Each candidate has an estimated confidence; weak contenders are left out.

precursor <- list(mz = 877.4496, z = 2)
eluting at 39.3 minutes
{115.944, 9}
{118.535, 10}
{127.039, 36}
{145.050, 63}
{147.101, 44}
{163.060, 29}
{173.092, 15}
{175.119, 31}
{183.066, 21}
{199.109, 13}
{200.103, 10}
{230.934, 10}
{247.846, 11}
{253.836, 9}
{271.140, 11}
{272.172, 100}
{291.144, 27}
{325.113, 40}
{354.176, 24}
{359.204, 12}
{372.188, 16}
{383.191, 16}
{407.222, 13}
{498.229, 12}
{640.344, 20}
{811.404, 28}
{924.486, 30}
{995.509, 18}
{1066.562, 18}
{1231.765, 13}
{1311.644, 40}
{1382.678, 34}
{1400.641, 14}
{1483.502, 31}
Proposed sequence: TAAGAAGSTAAIGGGPPSPSR (prob. 99%)
Modifications: none
Formula: C72H120N24O27
Calculated mass: 1752.8755 Da
Precursor error: +5.2 ppm
Bonds covered: 10 of 20
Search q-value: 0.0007
Species: Chlamydomonas reinhardtii
Order taken from the database: T1-A2, A3-A5, G7-T9, P16-S18, P19-S20
Interpreted peaks:
y15 1311.644
y16 1382.678
y1 175.119
y10 924.486
y9 811.404
b5-H2O 354.176
y6 640.344
y12 1066.562
y11 995.509
b5 372.188
b2 173.092
y3 359.204
AAGA internal 271.140
AAG internal 200.103

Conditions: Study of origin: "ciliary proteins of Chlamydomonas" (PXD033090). The sample comes from Chlamydomonas reinhardtii. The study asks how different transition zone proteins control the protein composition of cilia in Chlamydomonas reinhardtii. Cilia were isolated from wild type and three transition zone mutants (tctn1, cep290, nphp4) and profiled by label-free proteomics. Enzymatic digestion was performed using trypsin. Acquisition details: instrument Q Exactive HF, fragmentation HCD.